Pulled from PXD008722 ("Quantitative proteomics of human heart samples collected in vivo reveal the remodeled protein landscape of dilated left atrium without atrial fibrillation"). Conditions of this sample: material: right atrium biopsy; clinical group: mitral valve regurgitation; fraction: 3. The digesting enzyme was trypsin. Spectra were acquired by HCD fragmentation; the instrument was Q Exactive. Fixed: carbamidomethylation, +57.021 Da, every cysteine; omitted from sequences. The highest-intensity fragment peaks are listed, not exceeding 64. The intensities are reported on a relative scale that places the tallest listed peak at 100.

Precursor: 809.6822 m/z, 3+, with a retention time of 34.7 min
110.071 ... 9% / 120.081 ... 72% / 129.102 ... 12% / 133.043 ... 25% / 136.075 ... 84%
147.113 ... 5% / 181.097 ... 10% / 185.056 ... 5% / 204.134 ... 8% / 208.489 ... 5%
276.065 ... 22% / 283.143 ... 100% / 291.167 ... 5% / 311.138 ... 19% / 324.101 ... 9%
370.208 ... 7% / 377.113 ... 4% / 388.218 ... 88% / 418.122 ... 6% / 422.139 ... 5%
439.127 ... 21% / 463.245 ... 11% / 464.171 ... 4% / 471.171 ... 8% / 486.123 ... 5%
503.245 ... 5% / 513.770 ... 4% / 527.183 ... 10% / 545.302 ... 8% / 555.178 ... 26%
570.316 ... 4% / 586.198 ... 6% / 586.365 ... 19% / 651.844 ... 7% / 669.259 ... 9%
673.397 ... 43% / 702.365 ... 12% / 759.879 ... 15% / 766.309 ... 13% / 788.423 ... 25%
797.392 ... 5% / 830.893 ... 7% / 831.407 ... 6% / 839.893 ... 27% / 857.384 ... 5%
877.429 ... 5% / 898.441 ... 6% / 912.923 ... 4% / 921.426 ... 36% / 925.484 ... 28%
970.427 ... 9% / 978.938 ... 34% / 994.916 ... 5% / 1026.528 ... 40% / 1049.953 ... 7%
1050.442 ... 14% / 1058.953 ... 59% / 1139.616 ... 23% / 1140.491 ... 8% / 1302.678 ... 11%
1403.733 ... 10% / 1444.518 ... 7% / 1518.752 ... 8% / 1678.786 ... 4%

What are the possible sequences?
FYCDYCDTYLTHDSPSVRK [near certain, 99%]

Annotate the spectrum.
imm H (110.071), imm F (120.081), y(1)-H2O (129.102), imm C(cam) (133.043), imm Y (136.075), y(1) (147.113), internal-CD (276.065), a(2) (283.143), b(2) (311.138), internal-YC (324.101), internal-CDT (377.113), internal-YCD (439.127), y(8)^2 (463.245), b(3) (471.171), y(9)^2 (513.770), y(10)^2 (570.316), b(4) (586.198), y(5) (586.365), y(11)^2 (651.844), y(6) (673.397), y(12)^2 (702.365), y(13)^2 (759.879), y(7) (788.423), y(14)-H2O^2 (830.893), y(14)^2 (839.893), y(15)-NH3^2 (912.923), y(15)^2 (921.426), y(8) (925.484), y(16)-NH3^2 (970.427), y(16)^2 (978.938), y(9) (1026.528), y(17)-H2O^2 (1049.953), y(17)-NH3^2 (1050.442), y(17)^2 (1058.953), y(10) (1139.616), y(18)^2 (1140.491), y(11) (1302.678), y(12) (1403.733), y(13) (1518.752), y(14) (1678.786)